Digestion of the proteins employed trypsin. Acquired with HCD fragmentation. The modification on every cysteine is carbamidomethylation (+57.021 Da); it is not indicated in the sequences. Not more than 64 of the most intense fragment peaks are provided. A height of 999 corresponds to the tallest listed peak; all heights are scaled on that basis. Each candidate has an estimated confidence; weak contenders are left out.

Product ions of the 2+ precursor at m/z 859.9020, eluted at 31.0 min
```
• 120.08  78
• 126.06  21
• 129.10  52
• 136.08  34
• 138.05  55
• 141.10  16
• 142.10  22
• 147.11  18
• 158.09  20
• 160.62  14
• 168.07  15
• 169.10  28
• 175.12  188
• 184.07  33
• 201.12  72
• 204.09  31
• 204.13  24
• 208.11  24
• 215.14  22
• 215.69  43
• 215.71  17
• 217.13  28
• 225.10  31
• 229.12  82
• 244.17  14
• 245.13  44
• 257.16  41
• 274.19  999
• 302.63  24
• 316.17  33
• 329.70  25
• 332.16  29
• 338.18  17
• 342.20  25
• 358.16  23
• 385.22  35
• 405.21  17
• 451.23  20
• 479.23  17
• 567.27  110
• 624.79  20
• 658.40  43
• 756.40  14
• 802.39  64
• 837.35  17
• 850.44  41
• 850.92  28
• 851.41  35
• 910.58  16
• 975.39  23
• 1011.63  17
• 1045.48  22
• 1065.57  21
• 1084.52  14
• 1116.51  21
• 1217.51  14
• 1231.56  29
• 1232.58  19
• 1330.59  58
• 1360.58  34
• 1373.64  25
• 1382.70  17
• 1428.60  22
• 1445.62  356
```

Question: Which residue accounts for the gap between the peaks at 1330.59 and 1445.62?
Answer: Gap 115.03: aspartate (D), residue mass 115.03.

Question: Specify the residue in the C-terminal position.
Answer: Arginine, R.

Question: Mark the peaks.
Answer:
  175.12 y1
  274.19 y2
  658.40 y5
  567.27 y9++
  624.79 y10++
  802.39 y13++
  229.12 b2
  342.20 b3
  1217.51 b10
  1330.59 b11
  1445.62 b12
  158.09 y1-NH3
  257.16 y2-NH3
  756.40 y6-NH3
  1045.48 y8-NH3
  1116.51 y9-NH3
  1360.58 y11-NH3
  1428.60 b12-NH3
  201.12 a2
  358.16 internal IED
  385.22 internal DRL

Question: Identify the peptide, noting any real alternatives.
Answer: DLIEDACEDRLDVR (confidence 99%)

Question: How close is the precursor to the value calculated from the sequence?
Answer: m/z (calc) = 859.9043; error = -2.7 ppm.

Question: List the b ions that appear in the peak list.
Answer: b2, b3, b10, b11 and b12.

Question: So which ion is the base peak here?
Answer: m/z 274.19 is due to y2, that is, the last 2 residues (VR), charge 1+.

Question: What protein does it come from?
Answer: Syntaxin binding protein 1 (EmuJ_000380500, A0A068Y2M2), residues 406 to 419.